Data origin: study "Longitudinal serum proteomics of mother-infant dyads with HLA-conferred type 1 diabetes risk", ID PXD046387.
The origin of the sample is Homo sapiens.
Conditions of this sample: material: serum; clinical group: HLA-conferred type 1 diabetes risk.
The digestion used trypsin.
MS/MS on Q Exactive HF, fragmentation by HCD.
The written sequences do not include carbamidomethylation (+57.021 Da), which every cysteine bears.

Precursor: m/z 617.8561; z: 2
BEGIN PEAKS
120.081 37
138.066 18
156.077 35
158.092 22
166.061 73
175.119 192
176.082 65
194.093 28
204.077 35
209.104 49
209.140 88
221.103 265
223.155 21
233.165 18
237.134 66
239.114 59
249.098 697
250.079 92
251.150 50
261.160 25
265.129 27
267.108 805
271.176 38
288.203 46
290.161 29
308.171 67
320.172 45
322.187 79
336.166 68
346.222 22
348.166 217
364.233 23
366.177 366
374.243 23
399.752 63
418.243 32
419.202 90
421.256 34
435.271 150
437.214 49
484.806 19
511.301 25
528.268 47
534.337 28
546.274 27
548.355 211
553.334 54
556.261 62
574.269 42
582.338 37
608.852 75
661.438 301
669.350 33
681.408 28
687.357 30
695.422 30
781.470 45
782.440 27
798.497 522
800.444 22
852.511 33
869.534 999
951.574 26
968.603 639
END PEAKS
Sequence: EHVAHLLFLR (0.99)
PTMs: none | Elemental formula: C58H91N17O13 | Calculated mass: 1233.6982 Da | Mass error: -0.5 ppm | Bond coverage: 9 of 9 | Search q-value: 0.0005 | Organism: Homo sapiens | Measured neutral mass: 1233.698 Da
Fragment annotation:
y1 175.119
y2 288.203
y3 435.271
y4 548.355
y5 661.438
y6 798.497
y6^2 399.752
y7 869.534
y8 968.603
y8^2 484.806
y9^2 553.334
b2 267.108
b3 366.177
b4 437.214
b5 574.269
b6 687.357
b7 800.444
y1-NH3 158.092
y2-NH3 271.176
y3-NH3 418.243
y6-NH3 781.470
y7-NH3 852.511
y8-NH3 951.574
b2-H2O 249.098
b3-H2O 348.166
b4-H2O 419.202
b5-H2O 556.261
b6-H2O 669.350
a2 239.114
a5 546.274
precursor-H2O^2 608.852
AH internal 209.104
HV-CO internal 209.140
HL-CO internal 223.155
LF-CO internal 233.165
HV internal 237.134
HL internal 251.150
LF internal 261.160
HVA internal 308.171
AHL internal 322.187
HLL internal 364.233
LLF internal 374.243
VAHL internal 421.256
HLLF internal 511.301
imm F 120.081